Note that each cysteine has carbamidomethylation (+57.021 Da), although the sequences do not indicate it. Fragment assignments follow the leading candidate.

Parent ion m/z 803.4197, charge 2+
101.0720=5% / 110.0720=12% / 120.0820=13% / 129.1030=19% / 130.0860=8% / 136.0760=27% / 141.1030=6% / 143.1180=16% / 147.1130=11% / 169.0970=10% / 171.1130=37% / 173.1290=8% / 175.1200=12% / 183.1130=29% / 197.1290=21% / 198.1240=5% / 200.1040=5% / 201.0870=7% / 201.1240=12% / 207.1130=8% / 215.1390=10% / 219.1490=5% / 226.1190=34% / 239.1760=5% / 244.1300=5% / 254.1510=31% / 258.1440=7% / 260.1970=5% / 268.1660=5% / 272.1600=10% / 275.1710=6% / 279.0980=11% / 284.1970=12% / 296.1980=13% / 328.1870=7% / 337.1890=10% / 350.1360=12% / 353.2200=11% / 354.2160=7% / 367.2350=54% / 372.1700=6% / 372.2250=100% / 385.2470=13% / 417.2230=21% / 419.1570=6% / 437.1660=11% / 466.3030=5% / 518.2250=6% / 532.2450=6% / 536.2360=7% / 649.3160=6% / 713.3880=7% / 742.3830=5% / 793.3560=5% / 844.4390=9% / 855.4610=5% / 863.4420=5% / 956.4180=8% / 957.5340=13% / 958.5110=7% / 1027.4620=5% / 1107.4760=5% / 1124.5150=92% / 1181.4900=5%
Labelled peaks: [(147.1130, "y1 +K"), (275.1710, "y2 +Q"), (372.2250, "y3 +P"), (713.3880, "y7"), (844.4390, "y8 +M"), (957.5340, "y9 +I"), (201.1240, "b2 +IS"), (272.1600, "b3 +A"), (649.3160, "b6 +YDV"), (129.1030, "y1-H2O"), (130.0860, "y1-NH3"), (258.1440, "y2-NH3"), (354.2160, "y3-H2O"), (183.1130, "b2-H2O"), (254.1510, "b3-H2O"), (532.2450, "b5-H2O"), (173.1290, "a2"), (328.1870, "DVI internal"), (350.1360, "AYD internal"), (437.1660, "SAYD internal"), (101.0720, "Q immonium"), (136.0760, "Y immonium")]
Top candidate: ISAYDVIMANGVPQK [99%]
PTMs: none | Elemental formula: C71H116N18O22S | Precursor error: +1.0 ppm | Matched intensity: 40% | Cleavages seen: 8 of 14 | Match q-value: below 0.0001 | Neutral mass: 1604.825 Da

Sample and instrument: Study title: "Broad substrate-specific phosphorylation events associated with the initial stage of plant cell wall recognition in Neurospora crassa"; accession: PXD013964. The sample was obtained from Neurospora crassa. Cleavage enzyme: trypsin. Data were collected on Q Exactive.